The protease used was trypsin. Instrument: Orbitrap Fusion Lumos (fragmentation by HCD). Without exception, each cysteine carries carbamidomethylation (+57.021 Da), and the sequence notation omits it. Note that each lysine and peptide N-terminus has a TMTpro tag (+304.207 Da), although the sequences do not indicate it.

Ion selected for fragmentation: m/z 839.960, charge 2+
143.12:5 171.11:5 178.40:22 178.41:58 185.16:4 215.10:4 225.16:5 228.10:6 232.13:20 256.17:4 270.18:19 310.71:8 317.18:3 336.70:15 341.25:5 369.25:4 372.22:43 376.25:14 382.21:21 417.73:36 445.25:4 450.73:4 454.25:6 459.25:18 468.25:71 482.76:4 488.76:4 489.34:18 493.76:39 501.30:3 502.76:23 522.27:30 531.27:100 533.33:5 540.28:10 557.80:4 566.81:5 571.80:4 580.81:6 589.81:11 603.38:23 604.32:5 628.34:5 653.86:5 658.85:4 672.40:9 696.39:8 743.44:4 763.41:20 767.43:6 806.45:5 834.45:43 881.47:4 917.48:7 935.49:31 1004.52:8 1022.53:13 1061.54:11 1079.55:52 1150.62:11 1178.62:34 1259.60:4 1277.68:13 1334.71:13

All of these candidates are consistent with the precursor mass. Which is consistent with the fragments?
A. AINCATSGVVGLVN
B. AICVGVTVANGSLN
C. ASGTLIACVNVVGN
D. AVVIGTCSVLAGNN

A
b and y ions with a match: 13 for A, 2 for B, 1 for C and 1 for D.

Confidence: near certain, 99%
Annotation: y2 = 232.13; y5 = 501.30; b1 = 376.25; b2 = 489.34; b3 = 603.38; b4 = 763.41; b5 = 834.45; b6 = 935.49; b7 = 1022.53; b8 = 1079.55; b9 = 1178.62; b10 = 1277.68; b11 = 1334.71; y2-NH3 = 215.10; b6-H2O = 917.48; b7-H2O = 1004.52; b8-H2O = 1061.54; a5 = 806.45; a9 = 1150.62; internal GVV = 256.17; internal VGL = 270.18; internal VVGL = 369.25